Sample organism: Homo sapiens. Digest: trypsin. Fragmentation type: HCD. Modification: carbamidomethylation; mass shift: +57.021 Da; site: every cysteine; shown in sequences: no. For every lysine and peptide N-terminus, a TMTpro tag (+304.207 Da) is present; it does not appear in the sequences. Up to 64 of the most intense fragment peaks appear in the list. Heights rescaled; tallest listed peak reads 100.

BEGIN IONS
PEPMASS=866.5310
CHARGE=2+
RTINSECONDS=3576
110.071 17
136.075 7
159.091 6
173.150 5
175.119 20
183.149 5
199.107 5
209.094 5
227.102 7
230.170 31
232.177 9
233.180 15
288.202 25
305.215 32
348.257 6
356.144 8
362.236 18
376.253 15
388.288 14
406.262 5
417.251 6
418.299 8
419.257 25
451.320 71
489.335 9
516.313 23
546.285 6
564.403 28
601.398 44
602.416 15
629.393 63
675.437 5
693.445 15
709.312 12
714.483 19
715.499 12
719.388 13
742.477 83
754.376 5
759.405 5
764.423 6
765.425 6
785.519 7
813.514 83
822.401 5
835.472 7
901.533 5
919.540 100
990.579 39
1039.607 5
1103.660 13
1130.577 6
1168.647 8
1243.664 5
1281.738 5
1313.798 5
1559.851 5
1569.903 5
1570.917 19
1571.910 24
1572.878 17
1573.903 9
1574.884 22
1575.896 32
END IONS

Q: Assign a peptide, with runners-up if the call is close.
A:
#1 GGPILAPEEIK	0.99

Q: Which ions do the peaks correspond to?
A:
919.540 y5
742.477 b5
813.514 b6
451.320 y1
629.393 b4
601.398 a4
990.579 y6
305.215 whole tag
564.403 y2
419.257 b2
516.313 b3
714.483 a5
362.236 b1
693.445 y3
1103.660 y7
1168.647 b9
356.144 int. PEE
227.102 int. PE
785.519 a6
1313.798 y9
1281.738 b10
1039.607 b8
675.437 y3-H2O
901.533 y5-H2O
199.107 int. PE-CO
Likely also present: ALLIQGSNDVEIR (2+, m/z 866.50): y1 175.119, y2 288.202, b2 489.335, b3 602.416, b4 715.499, y10 1130.577, y11 1243.664